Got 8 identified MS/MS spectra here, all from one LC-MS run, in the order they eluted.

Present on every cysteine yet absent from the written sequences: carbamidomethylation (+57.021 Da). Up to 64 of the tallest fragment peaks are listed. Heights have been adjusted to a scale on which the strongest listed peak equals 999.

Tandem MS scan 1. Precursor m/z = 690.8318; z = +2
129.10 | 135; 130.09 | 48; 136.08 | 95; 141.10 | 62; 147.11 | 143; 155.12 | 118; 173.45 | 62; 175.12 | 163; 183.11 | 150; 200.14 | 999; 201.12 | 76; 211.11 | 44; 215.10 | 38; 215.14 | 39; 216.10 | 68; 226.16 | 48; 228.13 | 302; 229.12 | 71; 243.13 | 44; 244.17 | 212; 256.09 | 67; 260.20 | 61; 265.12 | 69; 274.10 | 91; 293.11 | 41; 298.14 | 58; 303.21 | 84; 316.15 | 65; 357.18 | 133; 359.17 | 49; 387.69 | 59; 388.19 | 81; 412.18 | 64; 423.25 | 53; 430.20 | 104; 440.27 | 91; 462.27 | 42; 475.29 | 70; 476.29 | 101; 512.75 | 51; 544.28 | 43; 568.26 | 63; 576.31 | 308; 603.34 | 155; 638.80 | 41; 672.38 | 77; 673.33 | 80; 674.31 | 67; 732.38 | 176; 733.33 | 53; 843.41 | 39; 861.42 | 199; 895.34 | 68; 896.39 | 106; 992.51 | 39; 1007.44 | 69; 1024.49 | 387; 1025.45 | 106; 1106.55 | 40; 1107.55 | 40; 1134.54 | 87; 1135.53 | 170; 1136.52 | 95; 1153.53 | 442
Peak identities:
m/z 200.14: a_2
m/z 1153.53: y_8
m/z 1024.49: y_7
m/z 228.13: b_2
m/z 861.42: y_6
m/z 732.38: y_5
m/z 603.34: y_4
m/z 147.11: y_1
m/z 129.10: y_1-H2O
m/z 357.18: b_3
m/z 136.08: imm Y
m/z 440.27: y_3
m/z 303.21: y_2
m/z 265.12: EY-CO internal
m/z 568.26: y_8-H2O^2
m/z 423.25: y_3-NH3
m/z 512.75: y_7^2
m/z 130.09: y_1-NH3
m/z 211.11: b_2-NH3
m/z 243.13: IE internal
m/z 293.11: EY internal
m/z 215.14: IE-CO internal
m/z 843.41: y_6-H2O
Possible identities:
- NIEYEEYHRK, probability 99%
Molecular formula: C61H89N17O20 | Precursor neutral mass: 1379.649 Da

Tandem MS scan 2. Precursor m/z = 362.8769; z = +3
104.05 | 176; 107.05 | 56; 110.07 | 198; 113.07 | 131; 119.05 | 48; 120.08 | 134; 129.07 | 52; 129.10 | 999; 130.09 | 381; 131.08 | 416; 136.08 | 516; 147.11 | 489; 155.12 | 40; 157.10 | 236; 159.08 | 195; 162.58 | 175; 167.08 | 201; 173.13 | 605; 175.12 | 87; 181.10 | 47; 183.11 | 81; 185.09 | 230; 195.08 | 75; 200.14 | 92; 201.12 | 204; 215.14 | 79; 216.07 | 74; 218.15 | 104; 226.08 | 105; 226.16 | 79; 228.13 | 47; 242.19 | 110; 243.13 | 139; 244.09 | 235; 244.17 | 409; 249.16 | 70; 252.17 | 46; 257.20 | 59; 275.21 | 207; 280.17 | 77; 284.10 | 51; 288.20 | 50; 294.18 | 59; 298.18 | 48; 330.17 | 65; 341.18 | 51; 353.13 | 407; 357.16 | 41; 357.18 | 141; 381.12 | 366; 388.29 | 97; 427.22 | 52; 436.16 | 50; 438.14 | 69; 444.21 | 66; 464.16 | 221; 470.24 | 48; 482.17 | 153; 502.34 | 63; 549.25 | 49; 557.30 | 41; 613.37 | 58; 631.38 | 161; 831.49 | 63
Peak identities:
m/z 129.10: y_1-H2O
m/z 147.11: y_1
m/z 131.08: a_2
m/z 130.09: y_1-NH3
m/z 275.21: y_2
m/z 159.08: b_2
m/z 631.38: y_5
m/z 357.18: IEN internal
m/z 388.29: y_3
m/z 280.17: PSI-H2O internal
m/z 444.21: SIEN internal
m/z 330.17: SIE internal
m/z 502.34: y_4
m/z 831.49: y_7
m/z 257.20: y_2-H2O
m/z 613.37: y_5-H2O
m/z 427.22: PSIE internal
m/z 298.18: PSI internal
m/z 228.13: a_3
Possible identities:
- ASPSIENLKK, probability 99%
Molecular formula: C47H83N13O16 | Precursor neutral mass: 1085.609 Da

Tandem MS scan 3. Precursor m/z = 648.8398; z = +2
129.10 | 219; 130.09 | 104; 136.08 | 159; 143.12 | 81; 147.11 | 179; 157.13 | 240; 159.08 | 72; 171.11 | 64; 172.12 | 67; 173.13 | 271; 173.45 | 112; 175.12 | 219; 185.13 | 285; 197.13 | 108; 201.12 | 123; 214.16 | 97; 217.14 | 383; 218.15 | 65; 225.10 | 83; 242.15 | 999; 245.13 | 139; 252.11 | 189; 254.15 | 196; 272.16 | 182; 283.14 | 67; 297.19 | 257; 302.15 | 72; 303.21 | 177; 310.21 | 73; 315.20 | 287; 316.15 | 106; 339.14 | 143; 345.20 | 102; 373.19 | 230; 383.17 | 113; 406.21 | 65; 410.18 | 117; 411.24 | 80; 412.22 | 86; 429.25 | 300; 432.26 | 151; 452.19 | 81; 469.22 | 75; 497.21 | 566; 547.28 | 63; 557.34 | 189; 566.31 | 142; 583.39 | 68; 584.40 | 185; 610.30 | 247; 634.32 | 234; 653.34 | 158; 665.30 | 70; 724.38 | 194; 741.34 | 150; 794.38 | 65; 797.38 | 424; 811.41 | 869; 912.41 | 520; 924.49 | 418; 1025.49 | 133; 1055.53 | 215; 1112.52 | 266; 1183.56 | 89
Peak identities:
m/z 242.15: b_3
m/z 811.41: y_8
m/z 924.49: y_9
m/z 429.25: y_4
m/z 315.20: y_3
m/z 297.19: y_3-H2O
m/z 373.19: b_4
m/z 129.10: y_1-H2O
m/z 1055.53: y_10
m/z 254.15: ISA-H2O internal
m/z 724.38: y_7
m/z 272.16: ISA internal
m/z 147.11: y_1
m/z 653.34: y_6
m/z 339.14: SHN internal
m/z 566.31: y_5
m/z 201.12: y_2-NH3
m/z 410.18: ASHN internal
m/z 383.17: SASH internal
m/z 130.09: y_1-NH3
m/z 345.20: a_4
m/z 214.16: a_3
m/z 412.22: y_4-NH3
m/z 411.24: y_4-H2O
m/z 302.15: GIM internal
m/z 283.14: NPA internal
m/z 794.38: y_8-NH3
m/z 218.15: y_2
m/z 406.21: y_8^2
Possible identities:
- AGIMISASHNPAK, probability 99%
Molecular formula: C55H93N17O17S | Precursor neutral mass: 1295.665 Da

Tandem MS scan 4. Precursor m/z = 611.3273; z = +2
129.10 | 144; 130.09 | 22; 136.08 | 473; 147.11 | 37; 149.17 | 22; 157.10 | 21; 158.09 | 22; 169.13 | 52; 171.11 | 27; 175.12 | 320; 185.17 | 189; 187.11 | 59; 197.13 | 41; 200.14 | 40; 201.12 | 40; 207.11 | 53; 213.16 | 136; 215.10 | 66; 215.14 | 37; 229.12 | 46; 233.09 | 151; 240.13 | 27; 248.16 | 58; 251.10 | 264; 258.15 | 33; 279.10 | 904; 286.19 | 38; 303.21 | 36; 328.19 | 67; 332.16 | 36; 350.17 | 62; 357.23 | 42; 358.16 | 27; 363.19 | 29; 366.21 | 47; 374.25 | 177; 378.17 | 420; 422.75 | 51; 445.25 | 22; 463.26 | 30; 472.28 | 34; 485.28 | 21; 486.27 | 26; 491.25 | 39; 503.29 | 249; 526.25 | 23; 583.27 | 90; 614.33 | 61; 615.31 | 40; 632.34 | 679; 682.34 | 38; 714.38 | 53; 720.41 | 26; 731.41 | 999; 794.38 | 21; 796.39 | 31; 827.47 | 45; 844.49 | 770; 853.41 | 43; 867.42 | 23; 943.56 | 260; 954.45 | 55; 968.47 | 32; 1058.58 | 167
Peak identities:
m/z 731.41: y_6
m/z 279.10: b_2
m/z 844.49: y_7
m/z 632.34: y_5
m/z 136.08: imm Y
m/z 378.17: b_3
m/z 175.12: y_1
m/z 251.10: a_2
m/z 943.56: y_8
m/z 503.29: y_4
m/z 185.17: VL-CO internal
m/z 374.25: y_3
m/z 1058.58: y_9
m/z 213.16: VL internal
m/z 328.19: DVL internal
m/z 215.10: DV internal
m/z 350.17: a_3
m/z 614.33: y_5-H2O
m/z 187.11: DV-CO internal
m/z 714.38: y_6-NH3
m/z 422.75: y_7^2
m/z 366.21: y_6^2
m/z 229.12: VE internal
m/z 827.47: y_7-NH3
m/z 357.23: y_3-NH3
m/z 200.14: AK internal
m/z 201.12: VE-CO internal
m/z 615.31: y_5-NH3
m/z 491.25: b_4
m/z 286.19: y_2-NH3
m/z 303.21: y_2
m/z 472.28: y_8^2
m/z 463.26: a_4
m/z 358.16: VEE internal
m/z 486.27: y_4-NH3
m/z 158.09: y_1-NH3
m/z 485.28: y_4-H2O
Possible identities:
- YDVLVEEAKR, probability 99%
Molecular formula: C54H88N14O18 | Precursor neutral mass: 1220.640 Da

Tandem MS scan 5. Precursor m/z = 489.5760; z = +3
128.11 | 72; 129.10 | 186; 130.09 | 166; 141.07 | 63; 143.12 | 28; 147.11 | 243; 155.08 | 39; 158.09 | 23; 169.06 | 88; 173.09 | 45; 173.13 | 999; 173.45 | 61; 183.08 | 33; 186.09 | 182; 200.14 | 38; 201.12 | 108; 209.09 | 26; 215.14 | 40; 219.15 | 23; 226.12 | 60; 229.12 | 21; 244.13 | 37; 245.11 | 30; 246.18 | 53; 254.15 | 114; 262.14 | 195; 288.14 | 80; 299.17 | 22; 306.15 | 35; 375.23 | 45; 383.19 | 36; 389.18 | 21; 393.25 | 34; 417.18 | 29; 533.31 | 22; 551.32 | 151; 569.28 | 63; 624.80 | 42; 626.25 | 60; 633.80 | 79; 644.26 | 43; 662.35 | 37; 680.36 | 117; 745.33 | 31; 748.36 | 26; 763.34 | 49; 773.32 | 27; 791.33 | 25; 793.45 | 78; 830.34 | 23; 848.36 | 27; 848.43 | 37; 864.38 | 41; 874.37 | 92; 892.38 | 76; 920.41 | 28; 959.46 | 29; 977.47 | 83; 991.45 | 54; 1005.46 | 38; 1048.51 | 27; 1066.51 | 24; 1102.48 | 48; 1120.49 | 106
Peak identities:
m/z 173.13: a_2
m/z 147.11: y_1
m/z 262.14: y_2
m/z 129.10: y_1-H2O
m/z 130.09: y_1-NH3
m/z 201.12: b_2
m/z 633.80: y_11^2
m/z 569.28: y_10^2
m/z 991.45: b_9
m/z 375.23: y_3
m/z 624.80: y_11-H2O^2
m/z 215.14: TL internal
m/z 244.13: y_2-H2O
m/z 383.19: b_4-H2O
m/z 245.11: y_2-NH3
m/z 1048.51: y_9-H2O
m/z 1066.51: y_9
m/z 229.12: LD internal
Possible identities:
- SIEAGDRDFTLDK, probability 99%
Molecular formula: C62H99N17O24 | Precursor neutral mass: 1465.706 Da
Likely interfering peptide: ANLEGTFVK [z=2] - b_2 186.09, y_2 246.18, b_3 299.17, y_3 393.25, y_5 551.32, y_6 680.36, y_7 793.45

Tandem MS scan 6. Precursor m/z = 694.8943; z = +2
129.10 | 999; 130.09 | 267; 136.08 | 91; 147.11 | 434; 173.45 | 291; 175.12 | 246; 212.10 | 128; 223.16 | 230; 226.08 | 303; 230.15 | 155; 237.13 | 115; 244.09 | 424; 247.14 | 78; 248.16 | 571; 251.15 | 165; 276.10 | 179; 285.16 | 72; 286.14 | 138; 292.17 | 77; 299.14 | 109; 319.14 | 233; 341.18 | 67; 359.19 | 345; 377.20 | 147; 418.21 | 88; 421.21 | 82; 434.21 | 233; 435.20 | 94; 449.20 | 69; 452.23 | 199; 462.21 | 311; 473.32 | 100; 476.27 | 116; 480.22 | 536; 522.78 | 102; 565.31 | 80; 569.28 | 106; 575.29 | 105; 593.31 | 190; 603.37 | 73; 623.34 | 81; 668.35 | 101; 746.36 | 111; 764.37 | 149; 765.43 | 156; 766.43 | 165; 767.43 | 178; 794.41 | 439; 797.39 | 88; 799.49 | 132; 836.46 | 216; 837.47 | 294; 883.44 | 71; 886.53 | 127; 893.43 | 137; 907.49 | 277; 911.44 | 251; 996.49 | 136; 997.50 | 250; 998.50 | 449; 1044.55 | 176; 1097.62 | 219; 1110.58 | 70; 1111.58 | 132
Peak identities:
m/z 129.10: y_1-H2O
m/z 998.50: b_9-H2O
m/z 147.11: y_1
m/z 130.09: y_1-NH3
m/z 1097.62: y_10
m/z 799.49: y_7
m/z 1111.58: b_10-H2O
m/z 886.53: y_8
m/z 136.08: imm Y
m/z 292.17: b_2
Possible identities:
- KYPNSPTVELIK, probability 90%
Molecular formula: C64H105N15O19 | Precursor neutral mass: 1387.774 Da
Likely interfering peptide: ENVHIGNFVETK [z=2] - b_2 244.09, y_2 248.16, y_3 377.20, y_4 476.27, b_4 480.22, b_5 593.31, y_5 623.34, b_7 764.37, y_7 794.41, y_8 907.49, b_8 911.44, y_9 1044.55

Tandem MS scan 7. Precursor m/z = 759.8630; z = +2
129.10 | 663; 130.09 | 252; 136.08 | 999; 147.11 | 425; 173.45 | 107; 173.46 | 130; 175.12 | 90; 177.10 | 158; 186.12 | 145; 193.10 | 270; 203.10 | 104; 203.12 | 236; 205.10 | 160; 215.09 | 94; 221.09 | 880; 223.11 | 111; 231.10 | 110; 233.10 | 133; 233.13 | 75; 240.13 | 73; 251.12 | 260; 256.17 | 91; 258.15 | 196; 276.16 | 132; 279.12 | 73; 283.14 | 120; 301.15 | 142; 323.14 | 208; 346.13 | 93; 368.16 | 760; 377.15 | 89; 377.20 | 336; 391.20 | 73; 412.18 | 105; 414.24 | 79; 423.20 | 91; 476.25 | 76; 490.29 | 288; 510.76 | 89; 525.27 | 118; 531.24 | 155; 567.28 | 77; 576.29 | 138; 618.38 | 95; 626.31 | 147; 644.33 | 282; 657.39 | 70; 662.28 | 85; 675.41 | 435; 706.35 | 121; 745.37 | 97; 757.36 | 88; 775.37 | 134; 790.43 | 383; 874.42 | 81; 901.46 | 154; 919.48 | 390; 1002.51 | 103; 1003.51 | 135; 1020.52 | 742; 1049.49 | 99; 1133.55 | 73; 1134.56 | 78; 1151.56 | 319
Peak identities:
m/z 136.08: imm Y
m/z 221.09: b_2
m/z 368.16: b_3
m/z 1020.52: y_9
m/z 129.10: y_1-H2O
m/z 675.41: y_6
m/z 147.11: y_1
m/z 919.48: y_8
m/z 790.43: y_7
m/z 377.20: y_3
m/z 1151.56: y_10
m/z 490.29: y_4
m/z 193.10: a_2
m/z 251.12: FM-CO internal
m/z 130.09: y_1-NH3
m/z 258.15: y_2-H2O
m/z 205.10: GF internal
m/z 177.10: GF-CO internal
m/z 901.46: y_8-H2O
m/z 186.12: GK internal
m/z 301.15: DGK internal
m/z 576.29: y_10^2
m/z 233.10: MT internal
m/z 276.16: y_2
m/z 231.10: TE internal
m/z 203.10: TE-CO internal
m/z 1002.51: y_9-H2O
m/z 618.38: y_5
m/z 215.09: MT-H2O internal
m/z 346.13: TED internal
m/z 510.76: y_9^2
m/z 414.24: DGKL internal
m/z 1134.56: y_10-H2O isotope
m/z 567.28: y_10-H2O^2
m/z 1133.55: y_10-H2O
m/z 279.12: FM internal
m/z 657.39: y_6-H2O
Possible identities:
- YGFMTEDGKLTEK, probability 99%
Molecular formula: C67H103N15O23S | Precursor neutral mass: 1517.711 Da

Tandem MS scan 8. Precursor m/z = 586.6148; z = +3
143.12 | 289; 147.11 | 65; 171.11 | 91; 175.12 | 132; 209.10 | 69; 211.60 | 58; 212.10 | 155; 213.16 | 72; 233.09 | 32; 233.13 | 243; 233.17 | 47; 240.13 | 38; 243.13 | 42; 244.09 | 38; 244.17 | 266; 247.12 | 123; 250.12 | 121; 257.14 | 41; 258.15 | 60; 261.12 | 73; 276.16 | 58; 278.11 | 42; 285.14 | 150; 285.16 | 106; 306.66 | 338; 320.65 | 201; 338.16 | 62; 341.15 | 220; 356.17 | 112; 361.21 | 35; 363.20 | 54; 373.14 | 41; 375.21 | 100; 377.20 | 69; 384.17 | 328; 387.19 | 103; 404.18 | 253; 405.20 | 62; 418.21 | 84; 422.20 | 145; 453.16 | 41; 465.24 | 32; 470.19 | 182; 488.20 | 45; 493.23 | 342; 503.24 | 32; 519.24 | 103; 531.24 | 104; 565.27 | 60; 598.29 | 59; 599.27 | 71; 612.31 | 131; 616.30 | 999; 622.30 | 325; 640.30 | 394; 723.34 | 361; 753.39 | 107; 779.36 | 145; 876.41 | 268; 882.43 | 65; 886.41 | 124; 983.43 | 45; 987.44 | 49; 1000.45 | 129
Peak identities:
m/z 616.30: y_5
m/z 640.30: b_5
m/z 493.23: b_4
m/z 622.30: b_5-H2O
m/z 876.41: y_7
m/z 404.18: b_3-H2O
m/z 233.13: PY-CO internal
m/z 341.15: PNE internal
m/z 320.65: b_5^2
m/z 470.19: PNEE internal
m/z 212.10: PN internal
m/z 285.14: b_2
m/z 779.36: y_6
m/z 422.20: b_3
m/z 612.31: a_5
m/z 247.12: b_4^2
m/z 356.17: FHA internal
m/z 753.39: b_6
m/z 519.24: y_4
m/z 387.19: y_3-H2O
m/z 261.12: PY internal
m/z 599.27: y_5-NH3
m/z 209.10: HA internal
m/z 377.20: b_6^2
m/z 882.43: b_7
m/z 147.11: y_1
m/z 405.20: y_3
m/z 258.15: y_2-H2O
m/z 598.29: y_5-H2O
m/z 211.60: b_3^2
m/z 276.16: y_2
m/z 987.44: y_8-H2O
m/z 243.13: LE internal
m/z 257.14: a_2
m/z 373.14: NEE internal
m/z 244.09: NE internal
m/z 465.24: a_4
m/z 503.24: FHAF internal
Possible identities:
- HFHAFLEPYPNEEK, probability 99%
Molecular formula: C83H112N20O23 | Precursor neutral mass: 1756.823 Da
Likely interfering peptide: GINYTGFGADR [z=2] - b_2 171.11, y_1 175.12, b_3 285.16, y_4 418.21, y_5 565.27, y_7 723.34, y_8 886.41, y_9 1000.45

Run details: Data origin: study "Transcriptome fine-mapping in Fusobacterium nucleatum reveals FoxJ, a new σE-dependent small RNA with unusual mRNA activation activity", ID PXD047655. The specimen is from Fusobacterium nucleatum subsp. nucleatum ATCC 23726. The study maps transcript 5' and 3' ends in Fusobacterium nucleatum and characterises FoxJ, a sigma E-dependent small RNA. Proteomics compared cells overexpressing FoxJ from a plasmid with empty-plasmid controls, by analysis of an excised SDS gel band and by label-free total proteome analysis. Conditions of this sample: strain: ATCC 23726; material: cells; genome: NZ_CP028109.1. Proteins were digested with trypsin. These are HCD spectra acquired on Orbitrap Fusion.